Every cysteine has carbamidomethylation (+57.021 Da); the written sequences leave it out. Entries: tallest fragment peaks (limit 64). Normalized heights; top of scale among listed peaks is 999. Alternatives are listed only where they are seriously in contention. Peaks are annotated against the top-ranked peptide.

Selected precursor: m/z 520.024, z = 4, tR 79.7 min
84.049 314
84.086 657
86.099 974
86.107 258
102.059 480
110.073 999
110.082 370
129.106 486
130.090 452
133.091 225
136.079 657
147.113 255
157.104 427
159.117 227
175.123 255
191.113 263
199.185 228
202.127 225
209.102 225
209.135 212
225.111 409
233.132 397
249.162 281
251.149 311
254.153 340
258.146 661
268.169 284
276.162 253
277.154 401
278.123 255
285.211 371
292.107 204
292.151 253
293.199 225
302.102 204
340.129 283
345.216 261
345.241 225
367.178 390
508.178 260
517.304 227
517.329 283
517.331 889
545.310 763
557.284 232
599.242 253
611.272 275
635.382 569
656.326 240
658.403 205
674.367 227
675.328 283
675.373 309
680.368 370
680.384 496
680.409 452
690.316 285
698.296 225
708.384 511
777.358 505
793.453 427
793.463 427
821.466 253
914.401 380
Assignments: {"imm(L/I)": 86.099, "imm(H)": 110.073, "imm(Y)": 136.079, "y1": 147.113, "y2-H2O": 258.146, "b4": 545.310, "y5-H2O": 557.284, "a5": 680.384, "b5": 708.384, "y7": 777.358, "b6": 821.466}
Best hit: RKPYYIIASAHSDEGLEK 0.90
Backbone bonds with an ion: 5 of 17
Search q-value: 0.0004
Observed mass: 2076.067 Da

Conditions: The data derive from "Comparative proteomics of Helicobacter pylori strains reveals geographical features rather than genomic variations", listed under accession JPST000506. Experimental condition: organism: Helicobacter pylori. enzyme=trypsin.